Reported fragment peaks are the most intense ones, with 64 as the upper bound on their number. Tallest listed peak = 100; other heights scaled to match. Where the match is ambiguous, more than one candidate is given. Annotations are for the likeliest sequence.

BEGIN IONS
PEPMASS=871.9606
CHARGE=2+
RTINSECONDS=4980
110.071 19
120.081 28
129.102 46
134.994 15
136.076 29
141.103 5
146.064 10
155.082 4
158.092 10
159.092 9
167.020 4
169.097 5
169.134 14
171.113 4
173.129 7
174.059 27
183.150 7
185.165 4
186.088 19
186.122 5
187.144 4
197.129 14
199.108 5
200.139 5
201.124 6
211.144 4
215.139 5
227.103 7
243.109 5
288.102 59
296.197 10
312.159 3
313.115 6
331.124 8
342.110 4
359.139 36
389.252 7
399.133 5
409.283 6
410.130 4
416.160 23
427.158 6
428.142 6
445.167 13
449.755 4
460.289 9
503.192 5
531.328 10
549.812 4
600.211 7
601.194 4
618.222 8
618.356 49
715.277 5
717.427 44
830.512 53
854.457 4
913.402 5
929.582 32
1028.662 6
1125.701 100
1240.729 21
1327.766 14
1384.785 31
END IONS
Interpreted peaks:
- y3 +RTI, 389.252
- y4 +A, 460.289
- y5 +A, 531.328
- y6 +S, 618.356
- y7 +V, 717.427
- y8 +I, 830.512
- y9 +V, 929.582
- y11 +PV, 1125.701
- y12 +D, 1240.729
- y13 +S, 1327.766
- y14 +G, 1384.785
- b1 +[+42.0106]-M, 174.059
- b2 +N, 288.102
- b3 +A, 359.139
- b4 +G, 416.160
- b5 +S, 503.192
- b6 +D, 618.222
- b7 +P, 715.277
- b9 +VV, 913.402
- y2-H2O, 215.139
- b3-NH3, 342.110
- b4-NH3, 399.133
- b6-H2O, 600.211
- b6-NH3, 601.194
- a1, 146.064
- internal-NA-CO, 158.092
- internal-PV-CO, 169.134
- internal-NA, 186.088
- internal-PV, 197.129
- internal-NAG, 243.109
- internal-PVV, 296.197
- internal-AGSD, 331.124
- internal-PVVI, 409.283
Match: [+42.0106]-MNAGSDPVVIVSAARTI
Chance of being right: 0.99
Formula: C74H127N21O25S | Calculated monoisotopic mass: 1741.9033 Da | Error: +1.9 ppm | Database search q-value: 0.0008 | Protein match: Acetyl-CoA acetyltransferase, cytosolic (ACAT2, Q9BWD1) | Location: 1-17 | Organism: Homo sapiens

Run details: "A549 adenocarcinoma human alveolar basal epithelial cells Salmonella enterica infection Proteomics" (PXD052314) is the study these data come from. The study's record names Escherichia coli and Homo sapiens. Recorded for this sample: strain: A549; material: cells. No protease digestion was performed before the peptides were measured. Tandem mass spectra were obtained on Orbitrap Exploris 480 by means of HCD fragmentation.